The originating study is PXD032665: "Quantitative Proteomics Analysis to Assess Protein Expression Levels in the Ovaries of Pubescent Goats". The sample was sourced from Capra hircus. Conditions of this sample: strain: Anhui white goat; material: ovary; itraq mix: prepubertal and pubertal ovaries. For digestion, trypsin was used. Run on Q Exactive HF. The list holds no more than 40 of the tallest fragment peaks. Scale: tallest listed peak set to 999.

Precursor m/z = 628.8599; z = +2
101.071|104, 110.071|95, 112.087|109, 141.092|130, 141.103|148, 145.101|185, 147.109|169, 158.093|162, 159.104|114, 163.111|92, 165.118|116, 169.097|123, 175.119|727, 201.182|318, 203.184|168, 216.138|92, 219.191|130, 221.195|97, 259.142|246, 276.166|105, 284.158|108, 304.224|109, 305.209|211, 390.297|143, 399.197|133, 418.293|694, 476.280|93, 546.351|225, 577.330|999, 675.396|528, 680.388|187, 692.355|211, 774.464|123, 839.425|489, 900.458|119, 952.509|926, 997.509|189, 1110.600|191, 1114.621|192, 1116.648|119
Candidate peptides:
1. [iTRAQ8plex]-IFDTSLTR (confidence 0.99)
Modified residues: an iTRAQ 8-plex tag on the N-terminus
Molecular formula: C49[13C]7H93N14[15N]O17
Theoretical neutral mass: 1255.7079 Da
Share of listed intensity explained: 46%
Cleavages seen: 6 of 7
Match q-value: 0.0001
Assignments: 577.330 = y5+, 175.119 = y1+, 418.293 = b1+, 839.425 = y7+, 259.142 = y2-NH3+, 305.209 = whole tag, 692.355 = y6+, 680.388 = b3+, 158.093 = y1-NH3+, 390.297 = a1+, 112.087 = imm R-NH3, 276.166 = y2+, 476.280 = y4+